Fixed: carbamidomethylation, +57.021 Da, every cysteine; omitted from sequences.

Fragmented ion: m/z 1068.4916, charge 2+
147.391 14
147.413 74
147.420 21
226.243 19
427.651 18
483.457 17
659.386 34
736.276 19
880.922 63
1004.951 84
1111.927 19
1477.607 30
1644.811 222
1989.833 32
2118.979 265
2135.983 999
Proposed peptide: NFDDMPASRPGSSDTSARPK (low, 60%); else anything else (low, 40%)
Neutral mass: 2134.969 Da
Assignments: 659.386 -> y6, 1477.607 -> b14, 1644.811 -> y16, 1989.833 -> b19, 2135.983 -> precursor

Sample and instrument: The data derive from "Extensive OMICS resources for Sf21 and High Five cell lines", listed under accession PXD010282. Organisms in this study: Spodoptera frugiperda and Trichoplusia ni. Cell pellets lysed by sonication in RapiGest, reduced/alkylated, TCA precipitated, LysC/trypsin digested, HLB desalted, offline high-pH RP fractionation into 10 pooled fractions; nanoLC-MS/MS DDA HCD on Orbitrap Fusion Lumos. Sample details: strain: High Five; material: cells; extract: tryptic peptides, high pH reversed-phase prefractionated; method: MaxQuant Andromeda peak list, HCD FTMS. The digestion used trypsin. These are deconvoluted peaks, so an ion of higher charge, the precursor included, can appear at its 1+ m/z.